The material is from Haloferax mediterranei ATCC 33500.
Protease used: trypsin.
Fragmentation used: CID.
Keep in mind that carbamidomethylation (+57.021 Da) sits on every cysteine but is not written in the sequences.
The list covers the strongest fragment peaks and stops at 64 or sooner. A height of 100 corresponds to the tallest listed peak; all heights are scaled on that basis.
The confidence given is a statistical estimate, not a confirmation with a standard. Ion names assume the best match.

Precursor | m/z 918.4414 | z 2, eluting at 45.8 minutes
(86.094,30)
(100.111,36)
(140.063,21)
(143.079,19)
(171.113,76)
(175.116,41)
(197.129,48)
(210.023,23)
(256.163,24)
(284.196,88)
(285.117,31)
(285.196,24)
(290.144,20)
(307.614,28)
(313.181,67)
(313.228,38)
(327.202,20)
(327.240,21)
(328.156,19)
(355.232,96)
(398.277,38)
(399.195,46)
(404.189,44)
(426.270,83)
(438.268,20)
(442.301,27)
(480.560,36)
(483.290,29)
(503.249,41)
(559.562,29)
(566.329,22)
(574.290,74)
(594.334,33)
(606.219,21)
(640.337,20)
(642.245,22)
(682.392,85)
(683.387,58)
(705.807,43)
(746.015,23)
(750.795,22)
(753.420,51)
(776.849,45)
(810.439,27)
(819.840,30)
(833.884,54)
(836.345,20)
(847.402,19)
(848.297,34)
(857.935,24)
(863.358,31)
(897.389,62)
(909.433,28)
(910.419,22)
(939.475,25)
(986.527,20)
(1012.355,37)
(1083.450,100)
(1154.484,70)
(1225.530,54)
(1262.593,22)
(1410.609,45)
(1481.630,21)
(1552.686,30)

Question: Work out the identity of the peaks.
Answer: y1 = 175.116 | y2 = 290.144 | y3 = 404.189 | y4 = 503.249 | y5 = 574.290 | y7 = 897.389 | y9 = 1083.450 | y10 = 1154.484 | y11 = 1225.530 | y13 = 1410.609 | y13(2+) = 705.807 | y14 = 1481.630 | y15 = 1552.686 | y15(2+) = 776.849 | b2 = 171.113 | b3 = 284.196 | b4 = 355.232 | b5 = 426.270 | b6 = 483.290 | b8 = 682.392 | b9 = 753.420 | b10 = 810.439 | b11 = 939.475 | b13 = 1262.593 | b7-17 = 594.334 | a4 = 327.240 | a5 = 398.277 | p-18(2+) = 909.433 | internal AA = 143.079 | internal LAA = 256.163 | immonium L/I = 86.094

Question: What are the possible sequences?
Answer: AVLAAGQAAGECYAVNDR (confidence 0.99)

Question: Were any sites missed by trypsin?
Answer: None were missed.

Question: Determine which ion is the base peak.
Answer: The ion observed at m/z 1083.450 is y9. It represents the last 9 residues (GECYAVNDR), charge 1+.

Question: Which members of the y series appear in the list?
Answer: y1, y2, y3, y4, y5, y7, y9, y10, y11, y13, y14 and y15.

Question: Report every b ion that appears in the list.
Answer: b2, b3, b4, b5, b6, b8, b9, b10, b11 and b13.